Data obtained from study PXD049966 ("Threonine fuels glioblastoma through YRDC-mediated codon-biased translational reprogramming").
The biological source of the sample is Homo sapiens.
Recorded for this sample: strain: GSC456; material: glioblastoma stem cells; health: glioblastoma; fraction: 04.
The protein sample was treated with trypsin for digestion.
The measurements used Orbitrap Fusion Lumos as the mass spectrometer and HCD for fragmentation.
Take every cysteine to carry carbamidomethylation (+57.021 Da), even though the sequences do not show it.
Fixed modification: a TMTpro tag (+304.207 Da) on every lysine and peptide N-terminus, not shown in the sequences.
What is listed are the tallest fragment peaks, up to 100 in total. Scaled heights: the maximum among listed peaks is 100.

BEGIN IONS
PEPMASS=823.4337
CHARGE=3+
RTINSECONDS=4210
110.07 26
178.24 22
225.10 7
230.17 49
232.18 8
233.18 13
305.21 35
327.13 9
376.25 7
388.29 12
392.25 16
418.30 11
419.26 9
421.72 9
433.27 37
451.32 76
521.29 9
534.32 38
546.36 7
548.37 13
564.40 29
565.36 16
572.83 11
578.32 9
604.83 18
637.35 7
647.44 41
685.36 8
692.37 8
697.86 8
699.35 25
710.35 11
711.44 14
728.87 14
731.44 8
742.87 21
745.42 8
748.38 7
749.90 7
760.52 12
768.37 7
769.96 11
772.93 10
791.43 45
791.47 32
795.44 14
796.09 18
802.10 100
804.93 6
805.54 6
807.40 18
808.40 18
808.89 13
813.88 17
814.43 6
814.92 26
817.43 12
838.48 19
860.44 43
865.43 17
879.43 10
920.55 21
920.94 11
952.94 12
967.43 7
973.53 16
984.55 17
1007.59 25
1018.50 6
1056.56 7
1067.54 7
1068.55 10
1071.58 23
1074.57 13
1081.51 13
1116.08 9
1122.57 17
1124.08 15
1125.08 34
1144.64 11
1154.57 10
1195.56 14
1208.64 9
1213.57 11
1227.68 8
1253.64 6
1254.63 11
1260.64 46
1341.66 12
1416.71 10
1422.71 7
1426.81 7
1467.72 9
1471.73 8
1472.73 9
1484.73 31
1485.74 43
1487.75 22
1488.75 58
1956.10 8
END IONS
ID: QTPNDLTGEHSCIM(ox)LK
ID confidence: 0.99
Mods: oxidation on M14 | Calculated mass: 2467.2696 Da | Precursor error: +3.9 ppm | Intensity explained: 51% | Bonds covered: 12 of 15 | Source protein: RNA cytidine acetyltransferase (NAT10, Q9H0A0) | Residues: 735-750 | Neutral mass: 2467.279 Da | Order not shown by the fragments: P3-N4, G8-E9, C12-I13
Assigned peaks: 110.07 (imm(H)), 305.21 (whole tag), 327.13 (PND internal), 433.27 (b(1)), 451.32 (y(1)), 534.32 (b(2)), 564.40 (y(2)), 572.83 (y(7)-CH4SO²⁺), 604.83 (y(7)²⁺), 647.44 (y(3)-CH4SO), 697.86 (y(9)²⁺), 699.35 (b(10)²⁺), 711.44 (y(3)), 742.87 (b(11)²⁺), 745.42 (b(4)), 748.38 (y(10)²⁺), 760.52 (y(4)-CH4SO), 772.93 (y(11)-CH4SO²⁺), 802.10 (precursor-CH4SO³⁺), 804.93 (y(11)²⁺), 813.88 (b(12)-H2O²⁺), 817.43 (precursor-H2O³⁺), 860.44 (b(5)), 879.43 (b(13)²⁺), 920.55 (y(5)-CH4SO), 952.94 (b(14)²⁺), 973.53 (b(6)), 984.55 (y(5)), 1007.59 (y(6)-CH4SO), 1018.50 (y(15)²⁺), 1056.56 (b(7)-H2O), 1071.58 (y(6)), 1074.57 (b(7)), 1144.64 (y(7)-CH4SO), 1208.64 (y(7)), 1260.64 (b(9)), 1484.73 (b(11)), 1485.74 (b(11) isotope)
Further peaks fit a co-eluting peptide: SWNDCLNK [z=2] - 565.36 (y(2)), 578.32 (b(2)), 692.37 (b(3)), 807.40 (b(4)), 838.48 (y(4)), 967.43 (b(5)), 1067.54 (y(6))